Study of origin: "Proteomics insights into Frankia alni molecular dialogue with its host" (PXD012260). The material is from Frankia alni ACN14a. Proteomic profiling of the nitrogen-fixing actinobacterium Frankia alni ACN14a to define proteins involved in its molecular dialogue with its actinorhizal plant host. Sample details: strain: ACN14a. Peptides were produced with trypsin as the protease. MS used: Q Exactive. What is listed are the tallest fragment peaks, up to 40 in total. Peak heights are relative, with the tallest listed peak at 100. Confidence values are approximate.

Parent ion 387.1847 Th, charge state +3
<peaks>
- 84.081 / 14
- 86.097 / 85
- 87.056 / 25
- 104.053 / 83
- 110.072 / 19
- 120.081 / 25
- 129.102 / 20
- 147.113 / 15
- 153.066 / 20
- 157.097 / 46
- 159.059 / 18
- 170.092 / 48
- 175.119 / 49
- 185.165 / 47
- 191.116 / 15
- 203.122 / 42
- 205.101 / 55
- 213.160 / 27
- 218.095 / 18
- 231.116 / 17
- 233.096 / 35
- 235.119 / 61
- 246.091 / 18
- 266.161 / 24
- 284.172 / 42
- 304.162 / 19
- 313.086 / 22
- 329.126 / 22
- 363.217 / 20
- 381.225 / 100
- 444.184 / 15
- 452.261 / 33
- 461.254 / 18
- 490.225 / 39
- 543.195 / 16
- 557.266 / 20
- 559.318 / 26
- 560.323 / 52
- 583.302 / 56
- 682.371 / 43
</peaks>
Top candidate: NMTMVMAPHK 99%
Mods: none | Monoisotopic mass: 1158.5348 Da | Precursor mass error: -2.2 ppm | Intensity explained: 41% | Cleavages seen: 7 of 9
Fragment matches: immonium K-NH3 = 84.08, a1 = 87.06, immonium M = 104.05, immonium H = 110.07, y1-H2O = 129.10, y1 = 147.11, y3^2 = 191.12, a2 = 218.10, b2 = 246.09, y2-H2O = 266.16, y2 = 284.17, b3-H2O = 329.13, y3-H2O = 363.22, y3 = 381.23, y4 = 452.26, y5 = 583.30, y6 = 682.37